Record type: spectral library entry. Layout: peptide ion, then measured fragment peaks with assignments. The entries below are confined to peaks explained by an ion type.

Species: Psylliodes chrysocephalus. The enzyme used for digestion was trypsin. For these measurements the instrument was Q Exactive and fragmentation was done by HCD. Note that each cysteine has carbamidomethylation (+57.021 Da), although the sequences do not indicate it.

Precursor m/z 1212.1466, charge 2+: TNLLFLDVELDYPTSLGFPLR
[
175.119:11 y1
216.098:55 b2
227.175:4 internal LL
228.134:5 internal NL
233.165:6 internal LF-CO
261.160:7 internal LF
311.170:5 b3-H2O
329.182:97 b3
341.219:8 internal NLL
374.243:6 internal LLF
376.186:10 internal FLD
385.256:40 y3
414.273:9 a4
424.257:6 b4-H2O
425.240:10 b4-NH3
442.266:34 b4
488.286:6 internal NLLF
489.272:8 internal LFLD
532.327:9 y4
561.340:11 a5
571.326:14 b5-H2O
572.312:17 b5-NH3
589.341:57 b5
674.420:4 a6
684.411:7 b6-H2O
685.397:12 b6-NH3
702.425:23 b6
789.460:11 y7
800.423:6 b7-NH3
817.445:13 b7
898.502:6 b8-H2O
899.491:9 b8-NH3
916.515:12 b8
987.564:100 y9
1045.549:8 b9
1150.626:90 y10
1265.651:62 y11
1378.737:59 y12
1489.768:6 y13-H2O
1490.748:4 y13-NH3
1507.778:78 y13
1606.848:38 y14
1721.877:64 b15
1834.961:43 b16
1982.029:32 y17
]
Chance of being right: 99%

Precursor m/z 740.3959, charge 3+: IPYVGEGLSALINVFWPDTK
[
159.091:16 Imm-W
171.113:4 internal GL
186.124:10 internal NV-CO
199.180:5 internal LI-CO
200.141:3 internal IN-CO
201.124:10 internal LS
211.145:4 b2
214.119:4 internal NV
227.175:4 internal LI
228.135:14 internal IN
248.160:29 y2
261.125:4 internal PY
286.139:11 internal VGE
314.135:10 internal PDT
360.194:3 internal PYV
361.188:4 internal NVF
442.227:10 y4-H2O
460.240:100 y4
546.256:5 internal PYVGE
646.321:35 y5
716.357:11 b7
793.392:48 y6
829.434:4 b8
874.431:8 y7-H2O
892.459:15 y7
898.467:18 b9-H2O
916.481:4 b9
969.508:20 b10-H2O
987.511:46 b10
989.475:4 y8-NH3
1006.497:40 y8
1100.607:27 b11
1119.578:9 y9
]
Chance of being right: 99%

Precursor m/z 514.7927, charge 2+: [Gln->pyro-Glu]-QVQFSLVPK
[
72.081:15 Imm-V
84.045:12 a1
84.081:5 Imm-K-NH3
86.097:51 Imm-L/I
101.071:30 Imm-Q
120.081:11 Imm-F
129.102:10 y1-H2O
130.086:5 y1-NH3
147.113:14 y1
173.129:4 internal SL-CO
183.113:36 a2
197.128:3 internal VP
201.123:8 internal SL
211.108:16 b2
226.155:12 y2-H2O
228.134:6 internal VQ
244.165:100 y2
311.171:4 a3
330.183:6 internal FSL-H2O
339.166:45 b3
343.234:12 y3
348.191:4 internal FSL
400.737:10 y7-H2O++
456.317:4 y4
458.241:4 a4
486.237:7 b4
543.351:16 y5
555.257:11 b5-H2O
573.264:4 b5
668.339:3 b6-H2O
690.420:13 y6
801.442:3 y7-NH3
]
Chance of being right: 99%